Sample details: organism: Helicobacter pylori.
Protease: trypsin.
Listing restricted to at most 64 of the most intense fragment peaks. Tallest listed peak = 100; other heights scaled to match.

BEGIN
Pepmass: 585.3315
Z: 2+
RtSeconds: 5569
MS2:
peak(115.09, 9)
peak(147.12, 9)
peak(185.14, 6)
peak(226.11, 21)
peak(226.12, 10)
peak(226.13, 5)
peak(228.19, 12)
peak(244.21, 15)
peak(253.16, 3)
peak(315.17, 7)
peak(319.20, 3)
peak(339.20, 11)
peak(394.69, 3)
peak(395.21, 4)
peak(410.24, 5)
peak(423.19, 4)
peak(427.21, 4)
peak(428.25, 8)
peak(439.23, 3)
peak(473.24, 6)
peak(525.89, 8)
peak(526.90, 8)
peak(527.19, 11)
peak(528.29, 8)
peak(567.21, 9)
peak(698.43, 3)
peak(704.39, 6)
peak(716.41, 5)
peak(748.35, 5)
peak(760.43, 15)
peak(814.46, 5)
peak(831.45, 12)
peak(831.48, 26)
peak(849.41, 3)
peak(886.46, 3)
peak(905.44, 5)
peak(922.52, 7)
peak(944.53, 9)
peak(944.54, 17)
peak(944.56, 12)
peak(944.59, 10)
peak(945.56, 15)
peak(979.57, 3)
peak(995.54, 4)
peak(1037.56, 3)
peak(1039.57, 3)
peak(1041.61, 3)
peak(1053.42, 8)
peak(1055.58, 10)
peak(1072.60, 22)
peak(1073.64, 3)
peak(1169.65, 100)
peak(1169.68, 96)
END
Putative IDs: {"PQLASRPTATK": "99%"}
Elemental formula: C50H88N16O16 | Bond coverage: 6 of 10 | Precursor neutral mass: 1168.648 Da | Peptide ends: one end was not made by the enzyme
Peak annotations: 831.48 y8 | 1072.60 y10 | 760.43 y7 | 944.56 y9 | 339.20 b3 | 226.12 b2 | 1055.58 y10-NH3 | 528.29 y10-NH3(2+) | 922.52 b9 | 410.24 b4 | 814.46 y8-NH3 | 319.20 y3